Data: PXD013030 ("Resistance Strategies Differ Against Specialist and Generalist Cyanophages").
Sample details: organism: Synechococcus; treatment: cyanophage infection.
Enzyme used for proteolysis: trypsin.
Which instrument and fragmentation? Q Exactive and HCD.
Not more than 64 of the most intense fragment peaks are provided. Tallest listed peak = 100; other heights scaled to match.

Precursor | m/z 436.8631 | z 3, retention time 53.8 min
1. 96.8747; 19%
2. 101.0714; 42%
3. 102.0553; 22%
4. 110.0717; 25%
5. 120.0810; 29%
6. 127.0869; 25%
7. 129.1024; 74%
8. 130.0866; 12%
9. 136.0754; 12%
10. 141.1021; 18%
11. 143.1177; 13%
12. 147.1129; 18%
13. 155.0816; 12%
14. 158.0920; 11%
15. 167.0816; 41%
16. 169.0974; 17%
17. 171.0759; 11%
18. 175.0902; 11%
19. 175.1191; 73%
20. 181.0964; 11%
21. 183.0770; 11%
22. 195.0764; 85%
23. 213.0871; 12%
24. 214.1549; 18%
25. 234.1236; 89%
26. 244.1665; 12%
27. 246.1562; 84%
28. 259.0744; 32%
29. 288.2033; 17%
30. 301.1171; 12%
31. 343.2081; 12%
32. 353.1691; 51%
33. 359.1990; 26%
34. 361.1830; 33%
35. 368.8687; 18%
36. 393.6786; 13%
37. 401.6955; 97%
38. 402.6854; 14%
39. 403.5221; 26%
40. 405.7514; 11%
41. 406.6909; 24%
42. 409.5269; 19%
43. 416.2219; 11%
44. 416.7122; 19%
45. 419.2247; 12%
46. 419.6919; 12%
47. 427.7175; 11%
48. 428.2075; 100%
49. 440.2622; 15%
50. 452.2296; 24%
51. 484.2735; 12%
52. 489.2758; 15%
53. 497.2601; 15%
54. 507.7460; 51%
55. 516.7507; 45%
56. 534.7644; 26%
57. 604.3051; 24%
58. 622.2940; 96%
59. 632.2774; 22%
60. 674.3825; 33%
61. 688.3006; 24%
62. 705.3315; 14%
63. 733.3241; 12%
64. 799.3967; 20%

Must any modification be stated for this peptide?
Yes, it is modified: oxidation on M2.

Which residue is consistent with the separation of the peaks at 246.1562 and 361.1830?
The gap comes to 115.0268. The residue that fits is aspartate (D), residue mass 115.0269.

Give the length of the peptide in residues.
Residue count: 11.

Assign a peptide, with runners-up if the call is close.
EM(+15.99)EADLDKDAR - 99%

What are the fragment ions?
102.0553: a1
158.0920: y1-NH3
175.1191: y1
181.0964: y3 2+
213.0871: b2-CH4SO
246.1562: y2
259.0744: b2-H2O
359.1990: y6 2+
361.1830: y3
416.7122: y7 2+
452.2296: y8 2+
489.2758: y4
507.7460: y9-H2O 2+
516.7507: y9 2+
604.3051: y5